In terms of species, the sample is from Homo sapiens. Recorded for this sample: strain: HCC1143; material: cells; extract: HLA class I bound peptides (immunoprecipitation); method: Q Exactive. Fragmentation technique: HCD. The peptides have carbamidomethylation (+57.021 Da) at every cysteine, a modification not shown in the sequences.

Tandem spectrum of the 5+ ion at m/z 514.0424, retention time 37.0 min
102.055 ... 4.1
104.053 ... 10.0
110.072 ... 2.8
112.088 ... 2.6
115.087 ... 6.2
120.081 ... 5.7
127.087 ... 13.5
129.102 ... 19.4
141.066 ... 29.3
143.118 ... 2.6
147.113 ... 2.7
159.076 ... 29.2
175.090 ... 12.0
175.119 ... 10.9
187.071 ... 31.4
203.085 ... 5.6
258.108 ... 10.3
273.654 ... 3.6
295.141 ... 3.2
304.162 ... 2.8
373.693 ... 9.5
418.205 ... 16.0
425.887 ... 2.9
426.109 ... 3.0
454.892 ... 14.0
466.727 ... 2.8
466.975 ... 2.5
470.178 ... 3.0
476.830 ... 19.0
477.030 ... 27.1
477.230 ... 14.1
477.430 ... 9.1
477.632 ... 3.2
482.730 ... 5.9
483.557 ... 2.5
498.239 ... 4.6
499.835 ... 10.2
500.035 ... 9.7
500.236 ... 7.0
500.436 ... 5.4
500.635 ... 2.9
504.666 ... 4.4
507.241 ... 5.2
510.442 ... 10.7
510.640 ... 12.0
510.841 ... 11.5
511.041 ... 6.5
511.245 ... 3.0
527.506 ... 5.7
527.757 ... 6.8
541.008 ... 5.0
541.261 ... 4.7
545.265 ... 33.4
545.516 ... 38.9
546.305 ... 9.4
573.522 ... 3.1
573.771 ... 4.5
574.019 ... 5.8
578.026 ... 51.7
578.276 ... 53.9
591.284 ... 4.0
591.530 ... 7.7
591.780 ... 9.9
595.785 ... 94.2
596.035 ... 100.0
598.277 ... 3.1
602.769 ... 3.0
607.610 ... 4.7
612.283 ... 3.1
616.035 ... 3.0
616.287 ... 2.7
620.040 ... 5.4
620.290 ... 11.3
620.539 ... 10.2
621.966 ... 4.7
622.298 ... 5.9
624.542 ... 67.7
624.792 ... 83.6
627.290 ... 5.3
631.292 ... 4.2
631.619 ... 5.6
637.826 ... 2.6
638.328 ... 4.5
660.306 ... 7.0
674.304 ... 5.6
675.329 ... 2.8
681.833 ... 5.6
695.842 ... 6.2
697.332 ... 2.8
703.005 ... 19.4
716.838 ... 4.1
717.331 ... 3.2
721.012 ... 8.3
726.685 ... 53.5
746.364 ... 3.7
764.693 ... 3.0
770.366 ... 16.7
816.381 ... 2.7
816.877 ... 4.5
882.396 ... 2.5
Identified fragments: imm E (102.055), imm M (104.053), imm R-NH3 (112.088), a2 (159.076), y1 (175.119), b2 (187.071), b3 (258.108), y4^2+ (273.654), y2 (304.162), y6^2+ (373.693), y3 (418.205), y11^3+ (454.892), y20^5+ (476.830), y20^5+ M+1 (477.030), y20^5+ M+2 (477.230), y20^5+ M+3 (477.430), y21^5+ (499.835), y21^5+ M+1 (500.035), y21^5+ M+2 (500.236), y21^5+ M+3 (500.436), p-H2O^5+ (510.442), p-NH3^5+ (510.640), p-NH3^5+ M+1 (510.841), p-NH3^5+ M+2 (511.041), p-NH3^5+ M+3 (511.245), y4 (546.305), b11^2+ (602.769), b16^3+ (607.610), y15^3+ (621.966), y15^3+ M+1 (622.298), b17^3+ (631.292), y16^3+ (660.306), b18^3+ (674.304), y11^2+ (681.833), y17^3+ (703.005), y18^3+ (726.685), y12^2+ (746.364), y19^3+ (770.366)
Suggested sequence: ADAMAKDRSEEERTTEAEKNER
Estimated confidence: 99%
Formula: C100H168N34O43S; Calculated mass: 2565.1725 Da; Mass error: +1.2 ppm; Intensity explained: 34%; Bonds covered: 15 of 21; Protein match: Moesin (MSN, P26038); Taxon: Homo sapiens; Observed mass: 2565.176 Da; Stretches of unproven order: R8-E10, E12-E16